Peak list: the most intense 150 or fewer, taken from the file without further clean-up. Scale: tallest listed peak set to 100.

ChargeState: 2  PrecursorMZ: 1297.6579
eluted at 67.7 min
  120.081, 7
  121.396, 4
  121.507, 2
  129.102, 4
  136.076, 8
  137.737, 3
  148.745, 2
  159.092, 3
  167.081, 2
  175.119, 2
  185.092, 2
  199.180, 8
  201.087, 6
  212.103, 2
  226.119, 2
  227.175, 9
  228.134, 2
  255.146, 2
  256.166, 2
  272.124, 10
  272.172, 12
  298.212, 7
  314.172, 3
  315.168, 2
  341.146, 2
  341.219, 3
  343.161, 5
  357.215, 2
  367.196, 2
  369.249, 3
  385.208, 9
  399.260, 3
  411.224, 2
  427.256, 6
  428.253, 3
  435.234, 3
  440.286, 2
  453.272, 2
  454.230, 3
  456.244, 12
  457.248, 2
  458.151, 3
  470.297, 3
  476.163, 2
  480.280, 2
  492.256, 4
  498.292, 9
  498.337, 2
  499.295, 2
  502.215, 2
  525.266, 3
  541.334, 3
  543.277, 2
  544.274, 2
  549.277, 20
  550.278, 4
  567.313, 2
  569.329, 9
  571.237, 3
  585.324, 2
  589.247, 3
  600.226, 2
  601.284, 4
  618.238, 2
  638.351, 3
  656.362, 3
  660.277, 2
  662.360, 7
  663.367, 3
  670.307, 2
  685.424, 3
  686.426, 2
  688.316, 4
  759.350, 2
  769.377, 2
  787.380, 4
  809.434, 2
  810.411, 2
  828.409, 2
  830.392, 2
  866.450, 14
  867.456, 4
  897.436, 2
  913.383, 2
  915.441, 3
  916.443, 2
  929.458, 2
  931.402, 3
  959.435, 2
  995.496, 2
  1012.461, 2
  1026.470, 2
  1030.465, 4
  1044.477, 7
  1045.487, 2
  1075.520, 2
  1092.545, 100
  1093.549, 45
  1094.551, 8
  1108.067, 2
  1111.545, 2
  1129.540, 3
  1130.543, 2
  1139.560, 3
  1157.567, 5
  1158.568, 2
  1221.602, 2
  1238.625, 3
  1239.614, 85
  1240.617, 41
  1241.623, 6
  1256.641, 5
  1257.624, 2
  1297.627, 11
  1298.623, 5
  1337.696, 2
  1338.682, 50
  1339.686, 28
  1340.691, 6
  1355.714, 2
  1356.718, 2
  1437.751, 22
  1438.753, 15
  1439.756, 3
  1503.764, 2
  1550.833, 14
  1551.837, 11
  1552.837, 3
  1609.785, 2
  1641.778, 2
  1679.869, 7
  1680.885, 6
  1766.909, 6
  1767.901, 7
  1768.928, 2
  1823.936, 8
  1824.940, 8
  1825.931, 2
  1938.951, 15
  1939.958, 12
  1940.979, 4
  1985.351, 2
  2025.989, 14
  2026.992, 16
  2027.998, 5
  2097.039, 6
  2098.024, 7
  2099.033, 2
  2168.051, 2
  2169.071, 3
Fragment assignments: 120.081 Imm-F; 136.076 Imm-Y; 175.119 y1; 199.180 a2; 201.087 internal-AE; 227.175 b2; 228.134 internal-IGG; 255.146 y2-NH3; 272.124 internal-AEA; 272.172 y2; 298.212 b3; 314.172 internal-IAE; 343.161 internal-AEAA; 385.208 internal-IAEA; 399.260 a4; 427.256 b4; 435.234 y3; 470.297 a5; 480.280 b5-H2O; 492.256 y4; 498.292 b5; 499.295 b5 13C; 541.334 a6; 544.274 internal-PEGFI; 549.277 y5; 550.278 y5 13C; 569.329 b6; 638.351 b7-H2O; 656.362 b7; 662.360 y6; 663.367 y6 13C; 809.434 y7; 828.409 b9; 866.450 y8; 867.456 y8 13C; 897.436 b10-H2O; 915.441 b10; 916.443 b10 13C; 995.496 y9; 1026.470 b11-H2O; 1044.477 b11; 1045.487 b11 13C; 1075.520 y10-NH3; 1092.545 y10; 1093.549 y10 13C; 1094.551 y10 13C2; 1139.560 b12-H2O; 1157.567 b12; 1158.568 b12 13C; 1221.602 y11-H2O; 1238.625 b13-H2O; 1239.614 y11; 1240.617 y11 13C; 1241.623 y11 13C2; 1256.641 b13; 1337.696 b14-H2O; 1338.682 y12; 1339.686 y12 13C; 1340.691 y12 13C2; 1355.714 b14; 1356.718 b14 13C; 1437.751 y13; 1438.753 y13 13C; 1439.756 y13 13C2; 1550.833 y14; 1551.837 y14 13C; 1552.837 y14 13C2; 1679.869 y15; 1680.885 y15 13C; 1766.909 y16; 1767.901 y16 13C; 1823.936 y17; 1824.940 y17 13C; 1825.931 y17 13C2; 1938.951 y18; 1939.958 y18 13C; 2025.989 y19; 2026.992 y19 13C; 2027.998 y19 13C2; 2097.039 y20; 2168.051 y21; 2169.071 y21 13C
Putative IDs:
1. LIAEAASN[+0.9840]GSELVVFPEGFIGGYPR, probability 0.99
Chemical formula: C119H180N28O37
Calculated mass: 2593.3064 Da
Error: -2.0 ppm
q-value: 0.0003

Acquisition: Sample details: organism: Brassica napus; material: rapeseed protein isolate; extract: alkaline extraction, acid precipitation, soluble at pH 7.2, ultrafiltration 3 kDa. Proteolysis: trypsin. Spectra from Orbitrap Exploris 480, fragmentation method HCD.